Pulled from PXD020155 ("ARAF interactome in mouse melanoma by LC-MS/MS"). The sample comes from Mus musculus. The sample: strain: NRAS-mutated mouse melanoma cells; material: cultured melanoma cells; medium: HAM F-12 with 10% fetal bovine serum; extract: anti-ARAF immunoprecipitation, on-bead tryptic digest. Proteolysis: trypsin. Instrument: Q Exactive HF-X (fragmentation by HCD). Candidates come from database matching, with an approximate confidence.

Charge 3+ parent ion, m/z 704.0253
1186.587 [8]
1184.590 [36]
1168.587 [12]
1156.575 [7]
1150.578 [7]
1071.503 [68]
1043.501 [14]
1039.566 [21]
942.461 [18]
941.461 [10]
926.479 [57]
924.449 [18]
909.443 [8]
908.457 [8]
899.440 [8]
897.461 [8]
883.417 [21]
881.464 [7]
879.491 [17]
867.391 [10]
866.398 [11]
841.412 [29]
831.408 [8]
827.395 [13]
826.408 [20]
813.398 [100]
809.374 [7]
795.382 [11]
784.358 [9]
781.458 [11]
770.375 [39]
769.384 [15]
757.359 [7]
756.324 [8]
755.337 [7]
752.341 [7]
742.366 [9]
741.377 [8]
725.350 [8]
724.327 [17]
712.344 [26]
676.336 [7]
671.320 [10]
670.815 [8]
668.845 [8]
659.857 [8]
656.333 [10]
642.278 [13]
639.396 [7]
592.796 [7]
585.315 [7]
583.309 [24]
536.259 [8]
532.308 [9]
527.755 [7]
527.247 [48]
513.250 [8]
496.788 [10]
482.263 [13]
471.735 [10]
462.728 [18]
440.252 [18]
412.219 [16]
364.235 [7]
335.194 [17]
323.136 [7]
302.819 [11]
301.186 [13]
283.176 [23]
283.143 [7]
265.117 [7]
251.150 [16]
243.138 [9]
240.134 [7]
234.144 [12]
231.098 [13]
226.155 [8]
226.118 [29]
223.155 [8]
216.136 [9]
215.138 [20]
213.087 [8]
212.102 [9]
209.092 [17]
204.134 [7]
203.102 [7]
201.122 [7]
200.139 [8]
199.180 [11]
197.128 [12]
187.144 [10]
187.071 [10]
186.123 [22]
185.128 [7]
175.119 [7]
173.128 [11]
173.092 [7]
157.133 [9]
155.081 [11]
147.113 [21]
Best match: LRNAEGEATELITETFTSK
Posterior probability: 0.99
Other possibilities: -
Modifications: none; Elemental formula: C90H148N24O34; Monoisotopic mass: 2109.0590 Da; Share of listed intensity explained: 51%; Cleavages seen: 12 of 18; Source protein: General transcription and DNA repair factor IIH helicase/translocase subunit XPB (Ercc3, P49135); Residues: 199-217; Species: Mus musculus; Neutral mass: 2109.054 Da; Order not fixed by the main ion series: L1-E7
Ion assignments:
y1+: 147.113
internal-AT-H2O: 155.081
internal-AT: 173.092
internal-EG: 187.071
internal-IT-CO: 187.144
internal-IT-H2O: 197.128
internal-TE-CO: 203.102
internal-TE-H2O: 213.087
internal-IT: 215.138
y2-H2O+: 216.136
internal-TE: 231.098
y2+: 234.144
y3+: 335.194
b9-H2O++: 462.728
b9++: 471.735
y4+: 482.263
b10-H2O++: 527.247
b10++: 536.259
y5+: 583.309
b11++: 592.796
y6+: 712.344
b7+: 770.375
y7-H2O+: 795.382
y7+: 813.398
b8+: 841.412
y8-H2O+: 908.457
y8-NH3+: 909.443
b9-H2O+: 924.449
y8+: 926.479
b9+: 942.461
y9+: 1039.566
b10+: 1071.503
b11+: 1184.590